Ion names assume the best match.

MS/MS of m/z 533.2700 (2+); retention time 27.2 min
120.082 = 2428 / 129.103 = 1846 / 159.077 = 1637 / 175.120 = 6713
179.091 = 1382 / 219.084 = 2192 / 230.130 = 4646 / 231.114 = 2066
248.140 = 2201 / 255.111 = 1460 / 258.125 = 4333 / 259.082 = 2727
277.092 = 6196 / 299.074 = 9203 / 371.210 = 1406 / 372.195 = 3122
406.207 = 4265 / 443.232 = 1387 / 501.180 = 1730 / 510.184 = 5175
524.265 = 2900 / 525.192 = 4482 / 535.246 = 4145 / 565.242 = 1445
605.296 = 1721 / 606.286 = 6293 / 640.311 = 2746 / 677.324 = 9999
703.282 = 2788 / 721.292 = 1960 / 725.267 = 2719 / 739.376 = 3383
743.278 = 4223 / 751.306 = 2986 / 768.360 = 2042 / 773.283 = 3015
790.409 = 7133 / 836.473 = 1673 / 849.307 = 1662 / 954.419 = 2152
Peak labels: 175.120 -> y1, 406.207 -> y4, 535.246 -> y5, 606.286 -> y6, 677.324 -> y7, 790.409 -> y8, 258.125 -> b2-H2O, 371.210 -> b3-H2O, 372.195 -> b3-NH3, 443.232 -> b4-NH3, 248.140 -> a2, 524.265 -> precursor-H2O²⁺, 120.082 -> imm(F)
Putative IDs:
* QFIAAQ(deam)GSSR, 99%
Formula: C45H72N14O16
Monoisotopic mass: 1064.5251 Da
Precursor mass error: +0.4 ppm
Share of listed intensity explained: 42%
Backbone bonds with an ion: 6 of 9
Order taken from the database: Q1-F2, G7-S9

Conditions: Sample species: Homo sapiens. Digestion protease: trypsin. Frag. method: HCD.